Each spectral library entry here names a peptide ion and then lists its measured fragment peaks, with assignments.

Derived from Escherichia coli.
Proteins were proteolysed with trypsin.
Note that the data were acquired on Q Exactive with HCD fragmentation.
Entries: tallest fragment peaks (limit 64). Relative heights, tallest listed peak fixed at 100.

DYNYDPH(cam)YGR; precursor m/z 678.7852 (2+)
> 96.293 (6)
> 96.299 (3)
> 101.071 (9)
> 102.055 (4)
> 110.071 (33) immonium H
> 112.086 (3) immonium R-NH3
> 115.086 (3)
> 120.081 (5)
> 129.065 (3)
> 129.102 (35)
> 130.086 (9)
> 136.075 (31) immonium Y
> 141.102 (11)
> 143.118 (10)
> 146.060 (4)
> 147.076 (3)
> 147.113 (10)
> 158.092 (4) y1-NH3
> 167.093 (18)
> 169.097 (4)
> 169.133 (5)
> 175.119 (18) y1
> 181.097 (6)
> 186.124 (4)
> 187.107 (5)
> 195.088 (8)
> 197.128 (4)
> 204.134 (3)
> 212.139 (6)
> 215.101 (3)
> 223.155 (4)
> 232.140 (17) y2
> 233.092 (8)
> 250.118 (10) int(YN-CO)
> 251.102 (75) a2
> 261.086 (5) b2-H2O
> 264.145 (4) int(PH(cam)-CO)
> 278.114 (8) int(YN)
> 279.096 (19) b2
> 283.175 (4)
> 289.162 (3)
> 292.139 (27) int(PH(cam))
> 295.145 (14)
> 311.171 (4)
> 321.162 (3)
> 343.671 (33) y5++
> 358.150 (3) int(H(cam)Y)
> 375.127 (3) b3-H2O
> 393.139 (10) b3
> 395.202 (21) y3
> 432.254 (3)
> 492.244 (3)
> 539.739 (3) y8++
> 549.260 (3)
> 572.249 (3)
> 589.282 (9) y4
> 668.317 (3)
> 669.311 (7) y5-NH3
> 686.336 (100) y5
> 801.359 (5) y6
> 812.372 (3)
> 964.413 (4)
> 1078.450 (5)
> 1219.570 (3)
Estimated confidence: very likely

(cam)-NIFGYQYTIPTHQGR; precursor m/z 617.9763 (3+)
> 129.066 (5)
> 129.102 (5)
> 136.076 (53) immonium Y
> 144.077 (26) a1
> 166.086 (6)
> 172.072 (20) b1
> 175.119 (15) y1
> 181.097 (23)
> 193.097 (10) int(GY-CO)
> 195.076 (7)
> 195.113 (6)
> 198.123 (11)
> 201.123 (6)
> 212.103 (6)
> 212.139 (8)
> 216.098 (15)
> 221.091 (7) int(GY)
> 232.140 (5) y2
> 235.119 (11)
> 240.134 (14)
> 244.165 (4)
> 247.107 (5)
> 257.160 (71) a2
> 264.134 (4) int(YQ-CO)
> 266.125 (4) int(HQ)
> 268.129 (4) b2-NH3
> 281.124 (4)
> 285.155 (19) b2
> 286.136 (7)
> 292.128 (15) int(YQ)
> 308.162 (5)
> 312.160 (5)
> 326.145 (6)
> 348.178 (7) y6++
> 349.150 (8) int(GYQ)
> 352.155 (4)
> 360.199 (9) y3
> 368.160 (6) int(FGY)
> 375.166 (7)
> 385.184 (4)
> 439.230 (5)
> 474.303 (5)
> 496.218 (5) int(FGYQ)
> 497.261 (8) y4
> 550.297 (7)
> 561.335 (15)
> 598.304 (7) y5
> 632.372 (21)
> 648.382 (14)
> 677.347 (5) y6-H2O
> 678.333 (10) y6-NH3
> 695.357 (100) y6
> 747.398 (11)
> 808.442 (14) y7
> 833.460 (10)
> 834.438 (8)
> 851.440 (5)
> 880.465 (6)
> 891.452 (25)
> 909.488 (26) y8
> 1004.536 (16)
> 1072.553 (20) y9
> 1117.620 (6)
> 1200.615 (4) y10
Estimated confidence: very likely

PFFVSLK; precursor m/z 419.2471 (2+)
> 70.065 (100) immonium P
> 72.081 (4) immonium V
> 84.081 (10) immonium K-NH3
> 86.097 (16) immonium L/I
> 96.295 (8)
> 110.072 (3)
> 120.081 (11) immonium F
> 129.102 (13) y1-H2O
> 130.086 (11) y1-NH3
> 147.112 (14) y1
> 155.118 (1)
> 173.128 (2) int(SL-CO)
> 187.108 (1) int(VS)
> 200.140 (3)
> 201.123 (1) int(SL)
> 217.133 (22) a2
> 219.150 (2) int(FV-CO)
> 242.186 (1) y2-H2O
> 245.128 (8) b2
> 247.143 (3) int(FV)
> 260.196 (5) y2
> 267.149 (4) int(FF-CO)
> 294.181 (1)
> 295.143 (5) int(FF)
> 316.166 (4) int(FVS-H2O)
> 330.183 (1)
> 334.174 (3) int(FVS)
> 347.228 (9) y3
> 392.198 (3) b3
> 394.213 (2) int(FFV)
> 446.298 (3) y4
> 463.233 (1)
> 593.364 (5) y5
> 740.434 (3) y6
Estimated confidence: near certain

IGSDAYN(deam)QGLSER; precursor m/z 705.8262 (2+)
> 110.071 (24)
> 120.081 (14)
> 129.102 (42)
> 130.086 (18)
> 136.076 (39) immonium Y
> 143.118 (19) a2
> 145.061 (12) int(GS)
> 147.113 (32)
> 158.092 (21) y1-NH3
> 159.076 (13)
> 171.113 (55) b2
> 173.128 (12) int(LS-CO)
> 175.119 (46) y1
> 183.113 (18) int(LS-H2O)
> 186.087 (50) int(QG)
> 197.128 (9)
> 201.123 (18) int(LS)
> 203.066 (17) int(SD)
> 204.134 (8)
> 207.112 (10) int(AY-CO)
> 218.149 (11)
> 235.107 (8) int(AY)
> 242.077 (20) int(GSD-H2O)
> 254.150 (10)
> 258.144 (16) b3
> 260.087 (26) int(GSD)
> 260.197 (16)
> 261.157 (8)
> 274.103 (19) int(SDA)
> 299.171 (61) int(QGL)
> 301.131 (8)
> 303.129 (16)
> 304.161 (10) y2
> 313.115 (11)
> 317.218 (13)
> 327.166 (10)
> 331.124 (35) int(GSDA)
> 350.134 (8) int(DAY)
> 353.182 (9)
> 355.161 (12) b4-H2O
> 367.195 (9)
> 371.192 (8)
> 373.171 (13) b4
> 374.168 (8) y3-NH3
> 391.195 (38) y3
> 398.203 (9)
> 399.187 (9)
> 407.265 (22)
> 418.245 (9)
> 446.239 (23)
> 470.261 (8)
> 504.271 (15)
> 561.298 (60) y5
> 667.318 (7)
> 671.346 (12) y6-H2O
> 672.331 (29) y6-NH3
> 689.357 (100) y6
> 796.361 (8)
> 804.384 (99) y7
> 967.447 (92) y8
> 1038.483 (53) y9
> 1153.511 (23) y10
> 1240.549 (18) y11
> 1297.565 (56) y12
Estimated confidence: near certain

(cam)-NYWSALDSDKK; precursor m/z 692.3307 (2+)
> 96.292 (6)
> 98.096 (6)
> 101.071 (9)
> 110.071 (26)
> 120.081 (17)
> 127.050 (39)
> 129.102 (68) y1-H2O
> 130.065 (11)
> 130.086 (15) y1-NH3
> 136.076 (69) immonium Y
> 141.102 (8)
> 142.061 (9)
> 143.118 (72)
> 144.077 (28) a1
> 147.113 (19) y1
> 159.077 (11) int(SA)
> 159.092 (47) immonium W
> 159.112 (10)
> 167.093 (6)
> 172.072 (46) b1
> 175.119 (26)
> 185.128 (6) int(AL)
> 187.107 (7)
> 201.123 (7)
> 215.138 (9)
> 226.119 (10)
> 226.153 (6)
> 230.150 (17)
> 240.134 (10)
> 242.186 (25)
> 244.129 (8) int(DK)
> 245.092 (10)
> 248.102 (24)
> 257.197 (6) y2-H2O
> 258.144 (33)
> 262.118 (13)
> 270.180 (6)
> 275.207 (31) y2
> 290.113 (26)
> 305.160 (12)
> 307.140 (100) a2
> 318.109 (7) b2-NH3
> 327.144 (7)
> 327.201 (14)
> 335.134 (34) b2
> 360.134 (6)
> 371.228 (9)
> 390.236 (7) y3
> 418.243 (6)
> 431.177 (5) int(LDSD)
> 477.266 (22) y4
> 592.293 (15) y5
> 705.378 (12) y6
> 776.416 (18) y7
> 845.437 (6) y8-H2O
> 863.446 (53) y8
> 912.387 (9)
> 913.390 (9)
> 943.541 (5)
> 1012.457 (7)
> 1031.514 (7) y9-H2O
> 1049.526 (43) y9
> 1112.645 (6)
> 1113.642 (21)
Estimated confidence: very likely